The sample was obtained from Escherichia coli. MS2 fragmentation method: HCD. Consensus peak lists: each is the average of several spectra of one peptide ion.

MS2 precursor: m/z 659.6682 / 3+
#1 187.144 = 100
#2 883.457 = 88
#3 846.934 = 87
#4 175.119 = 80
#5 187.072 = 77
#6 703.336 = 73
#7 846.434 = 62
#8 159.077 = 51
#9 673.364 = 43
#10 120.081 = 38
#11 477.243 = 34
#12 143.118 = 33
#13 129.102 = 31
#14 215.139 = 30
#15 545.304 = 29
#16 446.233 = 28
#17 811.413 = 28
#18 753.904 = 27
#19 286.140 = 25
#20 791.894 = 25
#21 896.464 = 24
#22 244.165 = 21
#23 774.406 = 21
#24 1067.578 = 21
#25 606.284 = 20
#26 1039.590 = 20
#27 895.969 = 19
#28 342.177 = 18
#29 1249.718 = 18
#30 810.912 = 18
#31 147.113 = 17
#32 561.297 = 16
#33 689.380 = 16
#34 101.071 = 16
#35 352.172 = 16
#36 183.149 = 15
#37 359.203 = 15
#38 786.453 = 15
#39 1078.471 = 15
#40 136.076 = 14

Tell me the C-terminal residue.
Arginine, symbol R.

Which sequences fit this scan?
DAVADEVLENLLQVSPSR with a sodium ion in place of a proton (+21.982 Da) (unlocalised)
Confidence: 99%
Could also be: -

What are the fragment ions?
imm(Q) = 101.071 | a2 = 159.077 | y1 = 175.119 | b2 = 187.072 | b3 = 286.140 | y3-NH3 = 342.177 | y3 = 359.203 | y4 = 446.233 | y5 = 545.304 | y6 = 673.364 | y7 = 786.453 | y14++ = 810.912 | y14++ M+1 = 811.413 | y15++ = 846.434 | y15++ M+1 = 846.934 | y16++ = 895.969 | y16++ M+1 = 896.464 | b10 = 1078.471

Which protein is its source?
Type IV methyl-directed restriction enzyme EcoKMrr (mrr, P24202), residues 153 to 170.

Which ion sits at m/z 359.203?
Identity of m/z 359.203: y3 - the last 3 residues (PSR), charge 1+.